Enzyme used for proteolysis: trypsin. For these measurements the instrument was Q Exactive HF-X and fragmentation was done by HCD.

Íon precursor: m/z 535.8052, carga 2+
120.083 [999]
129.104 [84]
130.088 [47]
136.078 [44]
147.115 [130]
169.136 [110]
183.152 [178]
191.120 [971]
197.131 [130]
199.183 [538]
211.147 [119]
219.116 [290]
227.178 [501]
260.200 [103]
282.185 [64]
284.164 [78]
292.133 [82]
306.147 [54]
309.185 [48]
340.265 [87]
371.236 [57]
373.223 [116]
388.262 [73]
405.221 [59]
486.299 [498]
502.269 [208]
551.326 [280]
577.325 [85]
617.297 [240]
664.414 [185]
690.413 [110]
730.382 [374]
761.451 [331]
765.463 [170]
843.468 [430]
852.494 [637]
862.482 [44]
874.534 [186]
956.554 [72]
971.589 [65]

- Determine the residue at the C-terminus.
  Lysine, symbol K.

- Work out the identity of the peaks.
  120.08 is Imm-F; 191.12 is a2; 852.49 is y7; 219.12 is b2; 551.33 is y4; 502.27 is b5-H2O; 664.41 is y5; 765.46 is y6; 147.12 is y1; 260.20 is y2; 129.10 is y1-H2O; 292.13 is internal YQ; 388.26 is y3; 405.22 is internal LYQ; 371.24 is y3-NH3; 306.15 is b3; 130.09 is y1-NH3; 136.08 is Imm-Y

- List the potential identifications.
  AFSTLYQLK (0.99)
Probable second peptide in the scan: ILILDEPTR [z=2] - 227.18 is b2; 340.27 is b3; 373.22 is y3; 617.30 is y5; 730.38 is y6; 843.47 is y7; 956.55 is y8